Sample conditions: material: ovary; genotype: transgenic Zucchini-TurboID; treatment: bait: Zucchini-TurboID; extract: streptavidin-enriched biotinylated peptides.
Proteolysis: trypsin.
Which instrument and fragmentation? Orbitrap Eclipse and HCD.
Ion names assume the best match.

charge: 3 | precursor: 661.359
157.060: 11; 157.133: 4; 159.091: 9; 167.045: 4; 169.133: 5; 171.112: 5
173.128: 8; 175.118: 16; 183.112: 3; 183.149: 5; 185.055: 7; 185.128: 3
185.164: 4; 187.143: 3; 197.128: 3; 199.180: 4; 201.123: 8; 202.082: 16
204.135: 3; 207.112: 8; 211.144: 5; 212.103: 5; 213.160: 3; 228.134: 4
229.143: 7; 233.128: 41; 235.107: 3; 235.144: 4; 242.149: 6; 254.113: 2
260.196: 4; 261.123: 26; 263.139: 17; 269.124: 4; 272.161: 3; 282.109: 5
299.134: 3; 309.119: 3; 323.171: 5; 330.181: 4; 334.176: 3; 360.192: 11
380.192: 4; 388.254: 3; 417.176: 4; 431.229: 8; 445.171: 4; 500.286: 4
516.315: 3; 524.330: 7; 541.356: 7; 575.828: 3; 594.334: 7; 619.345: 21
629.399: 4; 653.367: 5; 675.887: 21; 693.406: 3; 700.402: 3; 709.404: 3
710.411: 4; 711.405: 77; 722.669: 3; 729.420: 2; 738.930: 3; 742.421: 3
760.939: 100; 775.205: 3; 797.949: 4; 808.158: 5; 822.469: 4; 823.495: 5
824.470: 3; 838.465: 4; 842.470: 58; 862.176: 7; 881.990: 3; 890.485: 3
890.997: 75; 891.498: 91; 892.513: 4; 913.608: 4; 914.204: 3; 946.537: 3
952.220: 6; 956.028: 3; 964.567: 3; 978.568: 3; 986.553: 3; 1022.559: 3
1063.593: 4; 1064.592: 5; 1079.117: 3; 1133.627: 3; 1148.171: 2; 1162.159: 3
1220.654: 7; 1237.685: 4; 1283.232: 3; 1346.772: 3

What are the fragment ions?
mz,ion
175.118,y(1)+
541.356,y(4)+
575.828,y(8)++
1237.685,y(9)+
619.345,y(9)++
675.887,y(10)++
711.405,y(11)++
760.939,y(12)++
842.470,y(13)++
890.997,y(14)++
594.334,y(14)+++
202.082,b(2)+
299.134,b(3)+
524.330,y(4)-NH3+
823.495,y(6)-NH3+
986.553,y(7)-NH3+
1133.627,y(8)-NH3+
1220.654,y(9)-NH3+
881.990,y(14)-H2O++
185.055,b(2)-NH3+
282.109,b(3)-NH3+
445.171,b(4)-NH3+
157.133,int(AI-CO)
171.112,int(VA)
173.128,int(IS-CO)
183.112,int(IS-H2O)
183.149,int(LP-CO)
185.128,int(AI)
201.123,int(IS)
207.112,int(SF-CO)
211.144,int(LP)
212.103,int(NP)
233.128,int(PY-CO)
235.107,int(SF)
235.144,int(YV-CO)
261.123,int(PY)
263.139,int(YV)
272.161,int(AIS)
334.176,int(YVA)
360.192,int(PYV)
431.229,int(PYVA)
159.091,imm W
891.498,y(14)++ iso1

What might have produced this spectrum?
SNPYVAISFYWLPLRR
Conf.: high